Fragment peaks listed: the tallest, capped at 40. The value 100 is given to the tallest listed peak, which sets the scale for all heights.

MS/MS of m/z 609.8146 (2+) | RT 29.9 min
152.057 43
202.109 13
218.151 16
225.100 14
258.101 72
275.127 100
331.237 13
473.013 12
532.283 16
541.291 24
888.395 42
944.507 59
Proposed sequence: HHSAPETGALAK, 90%
Elemental formula: C52H83N17O17; Theoretical neutral mass: 1217.6153 Da; Share of listed intensity explained: 67%; Bond coverage: 4 of 11; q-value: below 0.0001; Species: Ruegeria pomeroyi; Order not shown by the fragments: S3-A9, A11-K12
Matched peaks: 218.151 y2, 225.100 internal-HS, 275.127 b2, 331.237 y3, 532.283 y11-H2O++, 541.291 y11++, 888.395 b9, 944.507 y10

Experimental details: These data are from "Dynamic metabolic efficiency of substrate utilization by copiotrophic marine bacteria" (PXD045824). Species listed for the study: Alteromonas macleodii and Ruegeria pomeroyi DSS-3. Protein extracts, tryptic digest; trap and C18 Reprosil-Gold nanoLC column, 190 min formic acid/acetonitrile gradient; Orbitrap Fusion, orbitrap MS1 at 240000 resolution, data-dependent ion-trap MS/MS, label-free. The sample: strain: DSS-3; material: cells; medium: acetate. The peptides result from digestion with trypsin. Acquired on Orbitrap Fusion.